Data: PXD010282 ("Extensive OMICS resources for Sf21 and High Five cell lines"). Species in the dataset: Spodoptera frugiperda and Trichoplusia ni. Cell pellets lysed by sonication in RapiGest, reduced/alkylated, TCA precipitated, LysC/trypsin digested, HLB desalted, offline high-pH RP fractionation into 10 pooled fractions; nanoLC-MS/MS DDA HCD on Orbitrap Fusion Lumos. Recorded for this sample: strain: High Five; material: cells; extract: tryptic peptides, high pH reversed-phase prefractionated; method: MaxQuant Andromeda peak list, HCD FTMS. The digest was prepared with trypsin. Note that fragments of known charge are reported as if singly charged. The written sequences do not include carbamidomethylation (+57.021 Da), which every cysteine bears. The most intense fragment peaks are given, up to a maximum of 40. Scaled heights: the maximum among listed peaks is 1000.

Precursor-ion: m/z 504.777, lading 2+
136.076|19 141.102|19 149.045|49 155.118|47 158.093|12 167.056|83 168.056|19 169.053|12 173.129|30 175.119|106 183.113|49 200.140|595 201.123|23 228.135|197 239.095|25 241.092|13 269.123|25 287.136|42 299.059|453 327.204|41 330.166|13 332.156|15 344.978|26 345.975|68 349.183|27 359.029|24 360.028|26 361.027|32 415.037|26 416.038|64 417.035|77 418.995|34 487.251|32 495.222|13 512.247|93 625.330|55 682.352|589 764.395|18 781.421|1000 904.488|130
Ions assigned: 175.119: y1, 349.183: y3, 512.247: y4, 625.330: y5, 682.352: y6, 781.421: y7, 228.135: b2, 327.204: b3, 158.093: y1-NH3, 332.156: y3-NH3, 495.222: y4-NH3, 764.395: y7-NH3, 200.140: a2, 136.076: imm(Y)
Top candidate: NIVGLYSSR (prob. 99%)
Calculated mass: 1007.5400 Da; Explained intensity: 66%; Bond coverage: 6 of 8; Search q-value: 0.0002; Protein match: Aminopeptidase (LOC113497103, A0A7E5VVD6); Protein positions: 164-172; Protein's organism: Trichoplusia ni; Measured neutral mass: 1007.539 Da